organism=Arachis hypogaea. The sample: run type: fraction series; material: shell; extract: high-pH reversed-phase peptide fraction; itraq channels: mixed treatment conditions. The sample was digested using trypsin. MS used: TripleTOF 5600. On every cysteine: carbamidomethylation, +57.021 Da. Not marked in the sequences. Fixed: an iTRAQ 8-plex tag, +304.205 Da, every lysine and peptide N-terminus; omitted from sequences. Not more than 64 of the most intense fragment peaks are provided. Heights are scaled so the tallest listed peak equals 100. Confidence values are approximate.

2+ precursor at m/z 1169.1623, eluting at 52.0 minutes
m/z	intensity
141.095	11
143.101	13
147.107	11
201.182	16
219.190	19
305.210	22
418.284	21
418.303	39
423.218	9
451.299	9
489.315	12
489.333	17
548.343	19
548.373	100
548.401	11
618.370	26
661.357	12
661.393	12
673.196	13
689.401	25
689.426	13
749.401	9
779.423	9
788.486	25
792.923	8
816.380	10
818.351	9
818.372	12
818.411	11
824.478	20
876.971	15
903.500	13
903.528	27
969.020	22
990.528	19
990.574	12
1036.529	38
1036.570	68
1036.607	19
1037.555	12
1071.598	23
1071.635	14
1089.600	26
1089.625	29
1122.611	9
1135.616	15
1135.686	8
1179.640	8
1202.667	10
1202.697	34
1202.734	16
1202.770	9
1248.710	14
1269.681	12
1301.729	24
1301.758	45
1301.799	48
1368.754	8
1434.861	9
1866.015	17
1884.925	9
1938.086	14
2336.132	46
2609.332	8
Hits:
#1 LAEAVDSVIVPDFQ[Deamidated]PK (0.98)
Modified residues: deamidation on Q14
Chemical formula: C93[13C]14H173N23[15N]2O32
Calculated mass: 2336.3089 Da
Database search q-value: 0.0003
Protein match: E1 ubiquitin-activating enzyme (Ahy_A07g032472, A0A445C6Y4)
Position in protein: 921-936
Taxon: Arachis hypogaea
Stretches of unproven order: P11-D12, F13-Q14, P15-K16
What each peak is:
305.210  intact tag
418.303  b1
489.333  b2
548.373  y2
618.370  b3
689.426  b4
788.486  b5
824.478  y4
903.500  b6
990.528  b7
1036.570  y6
1071.598  b8-H2O
1089.600  b8
1135.616  y7
1202.697  b9
1248.710  y8
1301.758  b10